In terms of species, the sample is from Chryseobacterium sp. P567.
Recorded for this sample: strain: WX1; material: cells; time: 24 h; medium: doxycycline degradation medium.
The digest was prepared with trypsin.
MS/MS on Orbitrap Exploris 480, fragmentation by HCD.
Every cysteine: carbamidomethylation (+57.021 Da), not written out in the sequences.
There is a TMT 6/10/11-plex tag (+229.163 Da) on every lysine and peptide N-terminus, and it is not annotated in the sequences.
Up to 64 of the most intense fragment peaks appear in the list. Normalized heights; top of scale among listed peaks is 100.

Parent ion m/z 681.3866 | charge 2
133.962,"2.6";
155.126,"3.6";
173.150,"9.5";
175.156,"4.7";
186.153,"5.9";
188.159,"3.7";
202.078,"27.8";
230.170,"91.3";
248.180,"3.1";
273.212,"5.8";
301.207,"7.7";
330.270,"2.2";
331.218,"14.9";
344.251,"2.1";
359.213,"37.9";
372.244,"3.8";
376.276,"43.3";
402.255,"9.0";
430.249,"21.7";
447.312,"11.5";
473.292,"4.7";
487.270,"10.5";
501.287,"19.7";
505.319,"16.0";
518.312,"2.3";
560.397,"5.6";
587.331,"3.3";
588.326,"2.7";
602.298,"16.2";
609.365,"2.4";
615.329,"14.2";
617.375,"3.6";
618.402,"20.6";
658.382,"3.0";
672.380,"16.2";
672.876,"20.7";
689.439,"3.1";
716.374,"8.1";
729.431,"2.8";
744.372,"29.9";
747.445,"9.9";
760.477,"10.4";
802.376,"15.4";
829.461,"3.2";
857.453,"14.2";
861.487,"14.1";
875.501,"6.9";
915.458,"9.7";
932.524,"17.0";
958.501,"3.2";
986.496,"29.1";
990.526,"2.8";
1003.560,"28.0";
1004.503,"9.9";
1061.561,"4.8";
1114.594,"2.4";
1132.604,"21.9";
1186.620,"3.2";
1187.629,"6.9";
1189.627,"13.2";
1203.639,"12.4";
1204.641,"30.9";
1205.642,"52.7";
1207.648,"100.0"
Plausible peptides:
  EAANELEK: 0.99
Calculated mass: 1360.7604 Da
Error: -1.3 ppm
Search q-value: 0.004
Precursor neutral mass: 1360.759 Da
Specificity: one end was not made by the enzyme
Residues whose order the peaks leave open: none
Peak labels:
ion	m/z
tag ion	230.170
a1	331.218
b1	359.213
y1	376.276
a2	402.255
b2	430.249
a3	473.292
b3	501.287
y2	505.319
a4	587.331
b4	615.329
y3	618.402
precursor-H2O²⁺	672.380
precursor-NH3²⁺	672.876
a5	716.374
y4-H2O	729.431
b5	744.372
y4	747.445
a6	829.461
b6	857.453
y5	861.487
y6	932.524
a7	958.501
b7	986.496
y7	1003.560